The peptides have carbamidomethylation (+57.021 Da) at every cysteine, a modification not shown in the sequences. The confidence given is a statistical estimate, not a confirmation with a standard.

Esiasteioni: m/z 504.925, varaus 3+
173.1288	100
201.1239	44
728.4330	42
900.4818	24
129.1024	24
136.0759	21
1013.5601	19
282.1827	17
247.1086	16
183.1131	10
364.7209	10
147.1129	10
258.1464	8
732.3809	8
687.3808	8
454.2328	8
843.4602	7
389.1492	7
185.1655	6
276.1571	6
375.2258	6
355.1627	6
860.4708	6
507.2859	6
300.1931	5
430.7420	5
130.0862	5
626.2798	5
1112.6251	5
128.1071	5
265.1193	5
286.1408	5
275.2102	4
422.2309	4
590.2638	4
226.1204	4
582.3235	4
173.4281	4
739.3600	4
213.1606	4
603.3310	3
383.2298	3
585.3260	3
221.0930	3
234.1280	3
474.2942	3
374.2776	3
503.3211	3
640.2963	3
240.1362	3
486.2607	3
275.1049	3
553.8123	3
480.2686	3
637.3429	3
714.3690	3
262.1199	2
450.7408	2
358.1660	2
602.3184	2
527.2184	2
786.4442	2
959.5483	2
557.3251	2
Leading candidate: EYNFVKEEVVEK, probability 99%
PTMs: none
Chemical formula: C69H105N15O23
Theoretical neutral mass: 1511.7508 Da
Bond coverage: 9 of 11
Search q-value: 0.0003
Protein: Peptidase, M23 family (HMPREF0397_0565, D5RBI0)
Location: 65-76
Species: Fusobacterium nucleatum
Peak labels: y1-H2O (129.1024), y1-NH3 (130.0862), imm Y (136.0759), y1 (147.1129), y2-H2O (258.1464), a2 (265.1193), b2-H2O (275.1049), y2 (276.1571), y3 (375.2258), b3-H2O (389.1492), y7-NH3++ (422.2309), y7++ (430.7420), y4 (474.2942), y8++ (480.2686), internal-VKEE (486.2607), y9++ (553.8123), y5-H2O (585.3260), y10-NH3++ (602.3184), y5 (603.3310), y6-H2O (714.3690), y6 (732.3809), y7-NH3 (843.4602), y7 (860.4708), y8 (959.5483)
Probable second peptide in the scan: TVVTVLGDPQEVKK, 3+, precursor 504.96. Ions: b2 (201.1239), y2 (275.2102), b3 (300.1931), y3 (374.2776), y4 (503.3211), y6 (728.4330), y8 (900.4818)

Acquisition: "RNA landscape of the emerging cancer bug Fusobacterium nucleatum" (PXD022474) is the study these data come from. This one is from Fusobacterium nucleatum subsp. nucleatum ATCC 23726. Conditions of this sample: strain: ATCC 23726. Enzyme: trypsin. The instrument in this experiment was Orbitrap Fusion; ions were fragmented by HCD.